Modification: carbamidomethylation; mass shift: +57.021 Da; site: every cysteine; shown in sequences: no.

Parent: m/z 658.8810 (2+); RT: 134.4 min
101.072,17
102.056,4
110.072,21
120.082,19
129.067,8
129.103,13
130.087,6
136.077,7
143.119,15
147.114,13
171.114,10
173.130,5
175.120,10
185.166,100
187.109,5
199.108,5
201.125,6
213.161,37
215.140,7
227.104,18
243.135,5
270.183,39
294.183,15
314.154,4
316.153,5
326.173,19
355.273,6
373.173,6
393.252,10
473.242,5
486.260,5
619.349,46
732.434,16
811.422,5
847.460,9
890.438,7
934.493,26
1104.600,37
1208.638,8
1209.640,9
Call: IVGLSDLPEVFK, 0.99
Mods: none
Formula: C62H101N13O18
Theoretical neutral mass: 1315.7388 Da
Explained intensity: 79%
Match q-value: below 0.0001
Peak labels:
| m/z | ion |
|---|---|
| 102.056 | immonium E |
| 120.082 | immonium F |
| 129.103 | y1-18 |
| 130.087 | y1-17 |
| 143.119 | GL-28 internal |
| 147.114 | y1 |
| 171.114 | GL internal |
| 173.130 | LS-28 internal |
| 185.166 | a2 |
| 199.108 | PE-28 internal |
| 201.125 | LS internal |
| 213.161 | b2 |
| 227.104 | PE internal |
| 270.183 | b3 |
| 294.183 | y2 |
| 316.153 | LSD internal |
| 326.173 | DLP internal |
| 373.173 | GLSD internal |
| 393.252 | y3 |
| 473.242 | PEVF internal |
| 619.349 | y5 |
| 732.434 | y6 |
| 847.460 | y7 |
| 934.493 | y8 |
| 1104.600 | y10 |

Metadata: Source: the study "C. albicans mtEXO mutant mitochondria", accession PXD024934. Taxon: Candida albicans. Recorded for this sample: material: isolated mitochondria; extract: FASP trypsin digest. Digest: trypsin. Precursors were fragmented using HCD; instrument: LTQ Orbitrap Elite.